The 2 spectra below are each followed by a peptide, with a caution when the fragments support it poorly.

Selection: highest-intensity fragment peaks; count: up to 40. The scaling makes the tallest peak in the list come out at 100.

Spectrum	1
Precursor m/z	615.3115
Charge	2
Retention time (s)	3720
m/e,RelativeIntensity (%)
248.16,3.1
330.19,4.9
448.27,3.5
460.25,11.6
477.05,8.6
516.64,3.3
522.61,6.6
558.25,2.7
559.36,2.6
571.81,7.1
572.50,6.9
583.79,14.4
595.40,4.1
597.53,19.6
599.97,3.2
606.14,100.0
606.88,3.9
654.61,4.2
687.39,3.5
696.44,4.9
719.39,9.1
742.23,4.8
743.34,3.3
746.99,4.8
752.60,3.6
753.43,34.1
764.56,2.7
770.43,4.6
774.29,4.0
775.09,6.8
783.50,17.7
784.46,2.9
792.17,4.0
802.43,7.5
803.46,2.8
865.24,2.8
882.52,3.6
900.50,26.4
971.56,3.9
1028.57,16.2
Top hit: [Carbamidomethyl]-GSGAFGTFTVTK
Match confidence: 80%
Other candidates: anything else (prob. 20%)
Interpreted peaks: parent-H2O^2 = 606.14, y7 = 753.43, y8 = 900.50, y10 = 1028.57, b5-NH3 = 460.25, b5 or y9-H2O^2 = 477.05, y6 = 696.44, y5 = 595.40, y9 = 971.56, y8-H2O = 882.52, y4 = 448.27, y2 = 248.16

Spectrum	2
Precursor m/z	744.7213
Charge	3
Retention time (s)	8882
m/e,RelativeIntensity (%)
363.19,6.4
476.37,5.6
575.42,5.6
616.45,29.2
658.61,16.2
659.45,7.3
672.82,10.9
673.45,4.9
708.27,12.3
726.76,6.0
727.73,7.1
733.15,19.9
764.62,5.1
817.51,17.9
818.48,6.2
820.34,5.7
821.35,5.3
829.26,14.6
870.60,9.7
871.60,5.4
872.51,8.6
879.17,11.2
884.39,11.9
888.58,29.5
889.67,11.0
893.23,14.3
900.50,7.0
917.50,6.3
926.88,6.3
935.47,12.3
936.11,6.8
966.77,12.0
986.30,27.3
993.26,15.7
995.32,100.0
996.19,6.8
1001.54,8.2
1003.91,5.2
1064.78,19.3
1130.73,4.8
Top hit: NEGFQELVK[Carbamidomethyl]EIANQVLDTK
Match confidence: 75%
Other candidates: NEGFQELVKE[Carbamidomethyl]IANQVLDTK (prob. 15%)
Interpreted peaks (first sequence): y17^2 = 995.32, y8 = 888.58, b10^2 = 616.45, y17-H2O^2 = 986.30, y7 = 817.51, y11^2 = 658.61, b17^2 = 993.26, y14^2 = 829.26, y15^2 = 893.23, y12^2 or b12^2 = 708.27, b16^2 = 935.47, y16^2 = 966.77, b15^2 = 879.17, y8 M+1 = 889.67, b11^2 = 672.82, y9 = 1001.54, b8-NH3 = 900.50, y3 = 363.19, b8 = 917.50, y4 = 476.37, y5 = 575.42, y13^2 = 764.62, y10 = 1130.73

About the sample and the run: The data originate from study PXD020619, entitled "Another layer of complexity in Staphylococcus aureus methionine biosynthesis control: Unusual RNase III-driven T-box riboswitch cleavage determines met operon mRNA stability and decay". Species: Staphylococcus aureus subsp. aureus str. Newman. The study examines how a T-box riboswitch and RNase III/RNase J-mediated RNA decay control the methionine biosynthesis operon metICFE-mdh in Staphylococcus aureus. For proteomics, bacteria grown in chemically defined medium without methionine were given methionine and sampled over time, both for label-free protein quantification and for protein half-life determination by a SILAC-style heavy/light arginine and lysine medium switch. Experimental condition: strain: Newman; material: cells; medium: chemically defined medium without methionine; treatment: methionine addition after methionine deprivation; dose: 10 mM methionine; time: 240 min after methionine addition; method: Orbitrap Elite, label-free. The proteins had been digested by trypsin. Peptide fragmentation: CID. Expect fragment mass errors of up to 0.5 m/z.